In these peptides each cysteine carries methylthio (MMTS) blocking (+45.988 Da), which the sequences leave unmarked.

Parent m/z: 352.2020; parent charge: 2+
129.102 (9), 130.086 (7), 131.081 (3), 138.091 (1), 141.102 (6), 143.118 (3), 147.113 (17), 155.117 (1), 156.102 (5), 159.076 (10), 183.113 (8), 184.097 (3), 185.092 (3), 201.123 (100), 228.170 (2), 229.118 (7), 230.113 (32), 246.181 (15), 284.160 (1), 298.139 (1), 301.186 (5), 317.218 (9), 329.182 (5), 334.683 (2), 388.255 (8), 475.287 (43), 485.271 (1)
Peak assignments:
* 129.10 = y1-H2O
* 130.09 = y1-NH3
* 131.08 = internal SA-CO
* 147.11 = y1
* 159.08 = internal SA
* 201.12 = a2
* 228.17 = y2-H2O
* 229.12 = b2
* 230.11 = internal SAA
* 246.18 = y2
* 298.14 = b3-H2O
* 317.22 = y3
* 329.18 = internal SAAV
* 388.26 = y4
* 475.29 = y5
Proposed sequence: DLSAAVK (confidence 99%)
Mods: none
Chemical formula: C30H54N8O11
Monoisotopic mass: 702.3912 Da
Mass error: -2.5 ppm
Cleavages seen: 5 of 6
From protein: Uncharacterized protein (AXG93_3384s1200, A0A176WHL7)
Position in protein: 154-160
Taxon: Marchantia polymorpha
Precursor neutral mass: 702.389 Da

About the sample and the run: Sampled organism(s): Marchantia polymorpha. The protease used was trypsin. Fragmentation: HCD; instrument: Orbitrap Exploris 480.